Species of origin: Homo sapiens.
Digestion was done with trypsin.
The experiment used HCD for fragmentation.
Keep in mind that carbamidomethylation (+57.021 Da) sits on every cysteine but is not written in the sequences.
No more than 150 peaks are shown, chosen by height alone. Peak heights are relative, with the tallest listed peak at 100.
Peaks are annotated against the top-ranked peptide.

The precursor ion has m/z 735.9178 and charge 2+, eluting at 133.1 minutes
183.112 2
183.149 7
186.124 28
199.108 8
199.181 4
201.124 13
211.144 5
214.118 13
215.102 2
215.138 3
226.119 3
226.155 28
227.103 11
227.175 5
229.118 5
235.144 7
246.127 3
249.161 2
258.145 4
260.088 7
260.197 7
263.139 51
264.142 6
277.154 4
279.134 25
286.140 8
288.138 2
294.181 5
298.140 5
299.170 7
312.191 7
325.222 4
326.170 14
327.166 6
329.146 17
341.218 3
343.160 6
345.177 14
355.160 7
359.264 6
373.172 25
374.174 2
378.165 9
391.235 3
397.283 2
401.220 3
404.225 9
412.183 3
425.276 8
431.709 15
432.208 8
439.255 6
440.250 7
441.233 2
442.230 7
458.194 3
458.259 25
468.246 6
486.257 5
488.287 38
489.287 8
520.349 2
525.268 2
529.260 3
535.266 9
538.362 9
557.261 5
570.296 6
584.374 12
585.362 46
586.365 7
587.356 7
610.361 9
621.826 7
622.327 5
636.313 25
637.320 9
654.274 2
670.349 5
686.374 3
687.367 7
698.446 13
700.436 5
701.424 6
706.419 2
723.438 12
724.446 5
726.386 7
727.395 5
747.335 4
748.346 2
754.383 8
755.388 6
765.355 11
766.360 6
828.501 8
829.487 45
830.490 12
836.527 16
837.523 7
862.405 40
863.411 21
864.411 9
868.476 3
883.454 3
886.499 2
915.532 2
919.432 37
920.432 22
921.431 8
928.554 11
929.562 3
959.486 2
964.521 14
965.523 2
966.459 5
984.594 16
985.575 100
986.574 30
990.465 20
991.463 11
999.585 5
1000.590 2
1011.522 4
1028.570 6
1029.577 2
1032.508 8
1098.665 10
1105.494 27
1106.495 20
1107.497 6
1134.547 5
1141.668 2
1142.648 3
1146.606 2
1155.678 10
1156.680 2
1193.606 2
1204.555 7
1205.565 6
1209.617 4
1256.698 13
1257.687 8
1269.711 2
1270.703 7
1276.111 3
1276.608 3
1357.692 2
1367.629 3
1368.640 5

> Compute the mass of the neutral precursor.
The value is 1469.821 Da, the product of (m/z − 1.00728) and 2.

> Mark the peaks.
260.197 is y2+ +LK, 359.264 is y3+ +V, 585.362 is y5+ +PQ[Deamidated], 698.446 is y6+ +L, 829.487 is y7+ +M, 928.554 is y8+ +V, 985.575 is y9+ +G, 1098.665 is y10+ +I, 1155.678 is y11+ +G, 1270.703 is y12+ +D, 201.124 is b2+ +LS, 373.172 is b4+ +DG, 486.257 is b5+ +I, 183.112 is b2-H2O+, 298.140 is b3-H2O+, 355.160 is b4-H2O+, 468.246 is b5-H2O+, 525.268 is b6-H2O+, 345.177 is a4+, 458.259 is a5+, 260.088 is int(SDG), 286.140 is int(DGI), 288.138 is int(GVM), 326.170 is int(PQ[Deamidated]V), 343.160 is int(DGIG), 401.220 is int(IGVM), 439.255 is int(LPQ[Deamidated]V), 374.174 is b4+ isotope, 586.365 is y5+ isotope, 830.490 is y7+ isotope, 929.562 is y8+ isotope, 986.574 is y9+ isotope, 1156.680 is y11+ isotope

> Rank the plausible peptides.
1. LSDGIGVMLPQ[Deamidated]VLK (prob. 0.99)
Likely interfering peptide: IGQPTLLLYVDAGPETMTQR/3 at m/z 735.06, with 299.170 is b3+, 404.225 is y3+, 535.266 is y4+, 636.313 is y5+, 723.438 is b7+, 765.355 is y6+, 836.527 is b8+, 862.405 is y7+, 919.432 is y8+, 990.465 is y9+, 999.585 is b9+, 1105.494 is y10+, 1204.555 is y11+, 1367.629 is y12+